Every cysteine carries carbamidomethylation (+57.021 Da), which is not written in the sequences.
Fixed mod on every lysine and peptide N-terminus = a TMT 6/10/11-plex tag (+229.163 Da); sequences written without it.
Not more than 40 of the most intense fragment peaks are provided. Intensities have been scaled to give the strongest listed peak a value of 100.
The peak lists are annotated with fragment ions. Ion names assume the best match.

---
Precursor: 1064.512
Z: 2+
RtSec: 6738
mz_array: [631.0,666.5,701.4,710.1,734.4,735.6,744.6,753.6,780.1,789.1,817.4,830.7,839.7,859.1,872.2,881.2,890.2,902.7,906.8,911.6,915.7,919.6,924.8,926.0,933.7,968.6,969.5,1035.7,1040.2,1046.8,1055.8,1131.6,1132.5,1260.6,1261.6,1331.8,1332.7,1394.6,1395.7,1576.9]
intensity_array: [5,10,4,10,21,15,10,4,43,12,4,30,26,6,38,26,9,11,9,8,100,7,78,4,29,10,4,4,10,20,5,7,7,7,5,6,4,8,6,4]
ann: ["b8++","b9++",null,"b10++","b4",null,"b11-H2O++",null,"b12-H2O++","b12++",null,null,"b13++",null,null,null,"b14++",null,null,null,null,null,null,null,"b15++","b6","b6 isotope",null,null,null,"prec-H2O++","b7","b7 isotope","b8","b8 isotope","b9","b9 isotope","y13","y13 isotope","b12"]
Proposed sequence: QQTFPHYEASSATTSPF
How sure: very high, 99%
Elemental formula: C93[13C]4H139N22[15N]O31; Share of listed intensity explained: 40%; Cleavages seen: 10 of 16; Protein's organism: Homo sapiens; Peptide ends: one end was not made by the enzyme; Residues the ladder does not order: Q1-F4, P5-H6, S11-A12, P16-F17

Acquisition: Source species: Homo sapiens. Proteins were cut into peptides with trypsin. Note that the data were acquired on Orbitrap Fusion with CID fragmentation. Expect fragment mass errors of up to 0.5 m/z.